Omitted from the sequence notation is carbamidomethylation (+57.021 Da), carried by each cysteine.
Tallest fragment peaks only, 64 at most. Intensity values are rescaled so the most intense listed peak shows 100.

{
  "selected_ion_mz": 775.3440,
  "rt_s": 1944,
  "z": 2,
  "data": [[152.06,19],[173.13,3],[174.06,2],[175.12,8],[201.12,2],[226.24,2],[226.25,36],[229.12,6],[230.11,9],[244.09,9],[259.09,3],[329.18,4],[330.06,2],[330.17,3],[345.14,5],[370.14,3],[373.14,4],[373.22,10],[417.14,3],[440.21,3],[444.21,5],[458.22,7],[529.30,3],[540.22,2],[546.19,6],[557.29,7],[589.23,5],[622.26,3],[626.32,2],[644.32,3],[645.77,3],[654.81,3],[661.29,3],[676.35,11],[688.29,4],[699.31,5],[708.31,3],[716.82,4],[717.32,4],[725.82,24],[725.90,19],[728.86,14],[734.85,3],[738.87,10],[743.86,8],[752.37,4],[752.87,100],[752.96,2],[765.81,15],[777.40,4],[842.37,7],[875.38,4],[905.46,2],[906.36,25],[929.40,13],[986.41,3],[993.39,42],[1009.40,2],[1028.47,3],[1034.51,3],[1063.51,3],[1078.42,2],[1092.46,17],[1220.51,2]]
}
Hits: {"IDTQVSPEEM(ox)NDR": "99%"}
Modifications: oxidation on M10; Precursor error: +0.5 ppm; Measured neutral mass: 1548.673 Da; Residues whose order the peaks leave open: I1-D2, P7-D12
Ion assignments: y_8+ (993.39) | y_7+ (906.36) | y_9+ (1092.46) | y_8-CH4SO+ (929.40) | y_1+ (175.12) | b_5+ (557.29) | b_4+ (458.22) | y_7-CH4SO+ (842.37) | b_2+ (229.12) | DTQV internal (444.21) | DTQ internal (345.14) | TQV internal (329.18) | a_5+ (529.30) | b_4-H2O+ (440.21) | b_3+ (330.17) | y_9-CH4SO+ (1028.47) | b_6+ (644.32) | y_11++ (661.29) | y_10+ (1220.51) | b_6-H2O+ (626.32) | a_2+ (201.12)

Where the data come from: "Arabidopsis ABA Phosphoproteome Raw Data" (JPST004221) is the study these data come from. The sample under study is from Arabidopsis thaliana. Experimental condition: strain: Col-0; genotype: wild type; material: root; treatment: abscisic acid (ABA); dose: 50 µM; time: 0 min; extract: phosphopeptide enrichment (HAMMOC). Protein digestion was performed with trypsin. How were the spectra acquired? On Q Exactive, using HCD.